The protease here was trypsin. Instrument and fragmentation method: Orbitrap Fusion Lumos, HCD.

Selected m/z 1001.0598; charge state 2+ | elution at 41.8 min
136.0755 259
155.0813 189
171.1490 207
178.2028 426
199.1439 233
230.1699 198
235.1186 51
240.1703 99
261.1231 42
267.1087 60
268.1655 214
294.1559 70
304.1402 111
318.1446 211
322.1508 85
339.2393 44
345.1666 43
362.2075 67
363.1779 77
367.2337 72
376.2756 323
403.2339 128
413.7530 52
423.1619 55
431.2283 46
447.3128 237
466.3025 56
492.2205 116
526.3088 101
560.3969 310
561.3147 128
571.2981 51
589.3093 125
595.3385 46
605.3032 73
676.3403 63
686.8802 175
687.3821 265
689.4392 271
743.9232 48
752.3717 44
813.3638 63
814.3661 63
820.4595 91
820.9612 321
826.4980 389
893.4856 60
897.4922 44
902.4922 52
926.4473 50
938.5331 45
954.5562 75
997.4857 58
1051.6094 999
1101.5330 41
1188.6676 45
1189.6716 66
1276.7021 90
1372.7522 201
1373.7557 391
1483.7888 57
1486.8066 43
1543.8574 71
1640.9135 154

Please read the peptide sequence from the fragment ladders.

With m/z 1001.0598 and charge 2+, the precursor has a neutral mass of 2000.105 Da.

y series, C-terminal end first, starting from the mass of water plus a proton (19.018):
y1 376.2756: +357.2578 = K(+229.16)
y2 447.3128: +71.0372 = A
y3 560.3969: +113.0841 = L/I
y4 689.4392: +129.0423 = E
y5 826.4980: +137.0588 = H
y6 954.5562: +128.0582 = Q
y7 1051.6094: +97.0532 = P
y8 1188.6676: +137.0582 = H
y10 1372.7522: +184.0846 = a gap, perhaps P + S
From the last y ion to the intact peptide (MH+): 628.36 = unidentified residues

b series (read from the N-terminus; start 1.007, a proton):
b2 199.1439: +198.1366 = a gap consistent with V + V
b3 362.2075: +163.0636 = Y

Given the precursor mass, the b ion at 362.2075 and the y ion at 1372.7522 break bonds that are 267.16 apart: unidentified residues

Combined: <198.1366>Y<267.16><184.0846>HPQHELAK[+229.1629]. These steps give only the mass of each gap. Each L may be isoleucine.

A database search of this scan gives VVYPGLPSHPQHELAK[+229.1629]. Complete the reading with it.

198.1366: VV, 198.137 by calculation
267.16: PGL, 267.158 by calculation
184.0846: PS, 184.085 by calculation
The peptide's calculated mass is 2000.105 Da.

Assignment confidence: almost certain, 99%
Peaks accounted for: y1+ = 376.2756 | y2+ = 447.3128 | y3+ = 560.3969 | y4+ = 689.4392 | y5+ = 826.4980 | y6+ = 954.5562 | y7+ = 1051.6094 | y8+ = 1188.6676 | y10+ = 1372.7522 | y10++ = 686.8802 | y13++ = 820.4595 | b2+ = 199.1439 | b3+ = 362.2075 | y14-NH3++ = 893.4856 | a2+ = 171.1490 | internal PG = 155.0813 | internal HP = 235.1186 | internal YP = 261.1231 | internal HE = 267.1087 | internal PGL = 268.1655 | internal PSH-H2O = 304.1402 | internal YPG = 318.1446 | internal PSH = 322.1508 | internal HPQ = 363.1779 | internal YPGL = 431.2283 | internal PQHE = 492.2205 | internal PGLPSH = 589.3093 | internal PQHEL = 605.3032 | internal PQHELA = 676.3403 | Imm-Y = 136.0755 | whole tag = 230.1699 | y10++ isotope = 687.3821 | y8+ isotope = 1189.6716